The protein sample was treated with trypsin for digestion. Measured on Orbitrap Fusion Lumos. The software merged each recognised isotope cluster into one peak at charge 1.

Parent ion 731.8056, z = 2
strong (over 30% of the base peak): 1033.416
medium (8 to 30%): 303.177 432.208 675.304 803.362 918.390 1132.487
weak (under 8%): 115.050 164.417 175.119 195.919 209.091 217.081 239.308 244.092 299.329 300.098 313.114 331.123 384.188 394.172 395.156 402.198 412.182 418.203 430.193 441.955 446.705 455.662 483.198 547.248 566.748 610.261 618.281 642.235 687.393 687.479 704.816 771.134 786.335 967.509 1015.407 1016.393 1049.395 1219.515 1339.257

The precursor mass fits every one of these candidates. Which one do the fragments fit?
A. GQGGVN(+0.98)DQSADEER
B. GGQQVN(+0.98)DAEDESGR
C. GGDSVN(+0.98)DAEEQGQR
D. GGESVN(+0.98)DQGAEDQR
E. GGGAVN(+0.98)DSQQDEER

Option D. Matched fragment ions of the b and y series: 1 for A, 3 for B, 3 for C, 17 for D and 2 for E.

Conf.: 99%
Peak annotations:
  175.119 y1
  303.177 y2
  418.203 y3
  547.248 y4
  618.281 y5
  675.304 y6
  803.362 y7
  918.390 y8
  1033.416 y9
  1132.487 y10
  566.748 y10++
  1219.515 y11
  610.261 y11++
  115.050 b2
  244.092 b3
  331.123 b4
  430.193 b5
  786.335 y7-NH3
  1015.407 y9-H2O
  1016.393 y9-NH3
  313.114 b4-H2O
  412.182 b5-H2O
  642.235 b7-H2O
  402.198 a5
  217.081 internal ES